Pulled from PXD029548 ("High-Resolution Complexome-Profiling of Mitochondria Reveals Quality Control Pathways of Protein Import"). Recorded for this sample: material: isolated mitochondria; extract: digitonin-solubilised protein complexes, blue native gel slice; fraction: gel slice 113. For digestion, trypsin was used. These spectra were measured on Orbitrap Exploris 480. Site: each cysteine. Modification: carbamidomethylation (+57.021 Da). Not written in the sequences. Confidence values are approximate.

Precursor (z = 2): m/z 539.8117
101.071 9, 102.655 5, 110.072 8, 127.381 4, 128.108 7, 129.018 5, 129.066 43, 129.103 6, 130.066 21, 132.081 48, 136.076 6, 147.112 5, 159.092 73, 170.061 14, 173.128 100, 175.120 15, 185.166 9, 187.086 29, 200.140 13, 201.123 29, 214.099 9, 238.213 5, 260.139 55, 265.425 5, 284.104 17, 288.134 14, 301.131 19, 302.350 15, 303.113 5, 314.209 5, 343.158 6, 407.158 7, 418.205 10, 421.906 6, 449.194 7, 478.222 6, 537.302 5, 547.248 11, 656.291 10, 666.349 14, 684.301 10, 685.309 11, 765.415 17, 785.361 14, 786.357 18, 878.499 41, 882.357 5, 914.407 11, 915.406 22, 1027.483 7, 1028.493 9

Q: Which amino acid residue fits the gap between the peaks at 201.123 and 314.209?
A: The two peaks differ by 113.086; this matches leucine or isoleucine (L/I), residue mass 113.084.

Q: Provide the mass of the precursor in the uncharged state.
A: 1077.609 Da, where the mass equals 2 times (m/z − 1.00728).

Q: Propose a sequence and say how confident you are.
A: TVLVENYLK, probability 99%

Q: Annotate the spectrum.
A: y1-H2O at 129.10, Imm-Y at 136.08, y1 at 147.11, a2 at 173.13, b2 at 201.12, b3 at 314.21, int(ENY) at 407.16, y4 at 537.30, y5 at 666.35, y6 at 765.42, y7 at 878.50

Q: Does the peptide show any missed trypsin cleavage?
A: It has none.

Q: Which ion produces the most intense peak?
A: The signal at m/z 173.128 corresponds to a2, namely the first 2 residues (TV), charge 1+, minus CO.

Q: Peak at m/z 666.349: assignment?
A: m/z 666.349, ion y5, the last 5 residues (ENYLK), charge 1+.